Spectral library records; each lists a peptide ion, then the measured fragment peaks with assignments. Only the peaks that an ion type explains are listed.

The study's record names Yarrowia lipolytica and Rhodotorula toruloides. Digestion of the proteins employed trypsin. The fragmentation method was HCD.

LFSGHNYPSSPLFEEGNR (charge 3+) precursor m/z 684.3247
(120.080 21) imm. F;(175.118 3) y1
(183.148 17) int. PL-CO;(185.090 3) int. PS
(211.143 9) int. PL;(233.163 20) a2
(249.122 3) int. FE-CO;(261.159 8) b2
(277.117 5) int. FE;(346.182 15) y3
(376.170 7) y6++;(458.718 4) b8++
(475.225 27) y4;(481.239 66) y8++
(487.257 4) int. PLFE;(493.230 4) b9-H2O++
(502.236 3) b9++;(524.755 11) y9++
(536.745 12) b10-H2O++;(545.754 3) b10++
(585.273 11) b11-H2O++;(586.258 5) y5-H2O
(594.280 4) b11++;(604.267 48) y5
(616.794 5) y11++;(656.311 9) b6
(678.317 4) precursor-H2O+++;(751.336 100) y6
(791.385 7) a7;(801.356 3) b7-H2O
(802.347 4) b7-NH3;(819.377 36) b7
(864.418 29) y7;(886.905 4) y16-H2O++
(895.908 16) y16++;(916.438 4) b8
(961.470 63) y8;(969.436 4) y17++
(985.448 7) b9-H2O;(1003.458 11) b9
(1048.505 9) y9;(1062.501 4) a10
(1072.482 31) b10-H2O;(1090.495 29) b10
(1135.543 8) y10;(1232.588 11) y11
(1300.630 14) b12
Confidence in the match: 0.99

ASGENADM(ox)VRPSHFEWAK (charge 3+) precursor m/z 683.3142
(110.071 11) imm. H;(129.102 11) y1-H2O
(131.081 9) a2;(147.113 14) y1
(159.076 15) b2;(404.228 13) y3
(628.837 12) y10++;(659.638 15) y17+++
(702.350 14) y11++;(727.864 15) y12-CH4SO++
(759.863 34) y12++;(795.381 56) y13++
(820.404 15) y14-CH4SO++;(852.402 59) y14++
(913.429 18) y16-CH4SO++;(916.914 15) y15++
(945.432 100) y16++;(988.941 21) y17++
Confidence in the match: 0.99

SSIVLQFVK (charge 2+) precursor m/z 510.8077
(129.101 2) y1-H2O;(130.085 3) y1-NH3
(147.075 12) a2;(147.112 9) y1
(157.060 1) b2-H2O;(173.128 4) int. SI-CO
(175.070 13) b2;(185.164 12) int. IV-CO
(201.122 2) int. SI;(213.159 9) int. IV
(242.149 5) int. LQ;(246.180 4) y2
(260.160 2) a3;(270.144 36) b3-H2O
(288.155 14) b3;(300.191 1) int. SIV
(341.217 4) int. VLQ;(359.228 3) a4
(367.234 2) y6++;(369.212 2) b4-H2O
(375.202 2) int. QFV;(387.223 7) b4
(389.218 4) int. LQF;(393.249 10) y3
(423.775 7) y7++;(482.296 2) b5-H2O
(488.287 6) int. VLQF;(500.305 1) b5
(501.802 6) precursor-H2O++;(503.297 3) y4-H2O
(504.281 4) y4-NH3;(521.307 15) y4
(634.392 72) y5;(716.435 1) y6-NH3
(733.460 100) y6;(775.431 1) b7
(846.544 36) y7;(933.576 3) y8
Confidence in the match: 0.99